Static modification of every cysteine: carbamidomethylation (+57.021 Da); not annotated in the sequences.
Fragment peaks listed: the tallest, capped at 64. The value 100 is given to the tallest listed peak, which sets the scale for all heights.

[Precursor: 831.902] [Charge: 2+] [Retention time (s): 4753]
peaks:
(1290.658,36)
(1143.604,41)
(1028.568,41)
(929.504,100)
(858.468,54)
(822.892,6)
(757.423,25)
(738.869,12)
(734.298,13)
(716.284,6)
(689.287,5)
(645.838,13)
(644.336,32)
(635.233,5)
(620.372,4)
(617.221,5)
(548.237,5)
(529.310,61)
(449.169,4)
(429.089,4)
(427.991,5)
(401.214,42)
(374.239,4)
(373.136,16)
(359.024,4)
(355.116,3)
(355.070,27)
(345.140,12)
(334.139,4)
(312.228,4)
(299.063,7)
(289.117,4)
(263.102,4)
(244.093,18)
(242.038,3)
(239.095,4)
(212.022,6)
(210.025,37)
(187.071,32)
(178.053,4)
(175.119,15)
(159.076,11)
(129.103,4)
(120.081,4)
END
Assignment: GEGEFDVATIDKPER, probability 0.99
PTMs: none
Cleavages seen: 12 of 14
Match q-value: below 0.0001
Source protein: Chaperone protein HtpG (htpG, Q9I3C5)
Location: 161-175
Precursor neutral mass: 1661.789 Da
Peak labels: 120.081 imm. F | 159.076 a2 | 175.119 y1 | 187.071 b2 | 244.093 b3 | 263.102 internal FD | 334.139 internal GEF | 345.140 a4 | 373.136 b4 | 401.214 y3 | 449.169 internal GEFD | 529.310 y4 | 617.221 b6-H2O | 635.233 b6 | 644.336 y5 | 645.838 y11^2 | 716.284 b7-H2O | 734.298 b7 | 738.869 y13^2 | 757.423 y6 | 822.892 precursor-H2O^2 | 858.468 y7 | 929.504 y8 | 1028.568 y9 | 1143.604 y10 | 1290.658 y11

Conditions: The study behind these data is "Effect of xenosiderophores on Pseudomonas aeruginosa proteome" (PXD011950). The sample was taken from Pseudomonas aeruginosa PAO1. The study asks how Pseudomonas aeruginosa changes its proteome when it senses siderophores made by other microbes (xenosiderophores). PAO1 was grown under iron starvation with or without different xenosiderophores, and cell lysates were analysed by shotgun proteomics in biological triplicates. The sample: strain: PAO1; material: cell lysate; medium: iron-starvation medium. Protease used: trypsin. The spectra were recorded on Q Exactive.